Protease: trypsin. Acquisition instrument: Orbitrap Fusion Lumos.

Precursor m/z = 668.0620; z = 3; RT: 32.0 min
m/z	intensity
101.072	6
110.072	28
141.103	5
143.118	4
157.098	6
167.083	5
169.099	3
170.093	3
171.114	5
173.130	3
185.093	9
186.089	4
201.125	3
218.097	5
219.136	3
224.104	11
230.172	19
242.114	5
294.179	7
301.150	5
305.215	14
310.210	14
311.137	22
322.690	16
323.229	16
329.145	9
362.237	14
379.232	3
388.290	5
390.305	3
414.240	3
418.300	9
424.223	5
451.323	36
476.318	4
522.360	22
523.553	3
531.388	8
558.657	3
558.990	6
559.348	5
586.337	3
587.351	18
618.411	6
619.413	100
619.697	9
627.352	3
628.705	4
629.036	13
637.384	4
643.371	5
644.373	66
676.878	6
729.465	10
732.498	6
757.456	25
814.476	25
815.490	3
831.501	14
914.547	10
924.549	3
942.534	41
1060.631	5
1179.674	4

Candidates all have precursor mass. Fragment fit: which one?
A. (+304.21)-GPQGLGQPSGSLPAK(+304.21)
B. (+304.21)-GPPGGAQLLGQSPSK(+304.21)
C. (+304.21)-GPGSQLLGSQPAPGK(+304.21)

A, sequence (+304.21)-GPQGLGQPSGSLPAK(+304.21).

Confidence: secure, 99%
Fragment annotation:
- 619.413: y3
- 644.373: b4
- 942.534: b7
- 451.323: y1
- 757.456: b5
- 814.476: b6
- 522.360: y2
- 587.351: b3
- 305.215: intact tag
- 310.210: y3(2+)
- 362.237: b1
- 224.104: int(PSG-H2O)
- 914.547: a7
- 729.465: a5
- 329.145: int(PSGS)
- 185.093: int(PS)
- 157.098: int(PS-CO)
- 101.072: imm Q
- 732.498: y4
- 242.114: int(PSG)
- 171.114: int(GL)
- 141.103: int(PA-CO)
- 559.348: a3
- 1060.631: y8
- 167.083: int(PS-H2O)
- 143.118: int(GL-CO)
- 186.089: int(QG)
- 173.130: int(SL-CO)
- 586.337: y9-NH3(2+)
- 169.099: int(PA)
- 201.125: int(SL)
- 627.352: b4-NH3